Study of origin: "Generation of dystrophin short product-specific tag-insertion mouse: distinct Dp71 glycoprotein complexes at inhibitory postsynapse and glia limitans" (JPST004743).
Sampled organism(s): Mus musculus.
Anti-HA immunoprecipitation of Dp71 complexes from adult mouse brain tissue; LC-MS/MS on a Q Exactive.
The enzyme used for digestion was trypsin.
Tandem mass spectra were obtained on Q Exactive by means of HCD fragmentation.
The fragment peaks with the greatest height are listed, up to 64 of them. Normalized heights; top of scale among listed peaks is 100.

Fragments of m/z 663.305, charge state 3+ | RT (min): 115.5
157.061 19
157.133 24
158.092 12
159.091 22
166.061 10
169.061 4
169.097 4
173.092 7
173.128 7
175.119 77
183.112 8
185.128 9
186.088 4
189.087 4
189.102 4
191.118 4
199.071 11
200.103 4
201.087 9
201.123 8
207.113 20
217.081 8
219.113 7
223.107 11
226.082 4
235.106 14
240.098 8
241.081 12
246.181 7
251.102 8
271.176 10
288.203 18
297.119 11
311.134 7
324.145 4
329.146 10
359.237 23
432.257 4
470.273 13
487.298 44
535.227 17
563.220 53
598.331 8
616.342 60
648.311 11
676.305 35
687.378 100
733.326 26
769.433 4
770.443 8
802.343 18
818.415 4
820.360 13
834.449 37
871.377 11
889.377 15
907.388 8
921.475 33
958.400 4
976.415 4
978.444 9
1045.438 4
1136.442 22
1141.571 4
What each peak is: int. AL-CO at 157.133 | y1-NH3 at 158.092 | b2 at 169.061 | int. AE-CO at 173.092 | y1 at 175.119 | int. AL at 185.128 | int. GQ at 186.088 | int. FA-CO at 191.118 | int. QA at 200.103 | int. AE at 201.087 | int. SF-CO at 207.113 | int. FA at 219.113 | int. SF at 235.106 | y2-NH3 at 271.176 | y2 at 288.203 | b3 at 297.119 | int. AEQ-H2O at 311.134 | int. AEQ at 329.146 | y3 at 359.237 | y4-NH3 at 470.273 | y4 at 487.298 | a5 at 535.227 | b5 at 563.220 | y5-H2O at 598.331 | y5 at 616.342 | a6 at 648.311 | b6 at 676.305 | y6 at 687.378 | b7 at 733.326 | b8-H2O at 802.343 | b8 at 820.360 | y7 at 834.449 | b9-H2O at 889.377 | b9 at 907.388 | y8 at 921.475 | b11-H2O at 1136.442
Suggested sequence: (pyro)-QGQEHIGSSC(cam)SFAEQALR - very high, 99%
Formula: C82H126N26O30S
Theoretical neutral mass: 1986.8854 Da
Bonds covered: 15 of 17
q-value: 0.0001
Taxon: Mus musculus
Observed mass: 1986.893 Da
Order not fixed by the main ion series: Q1-G2, E4-H5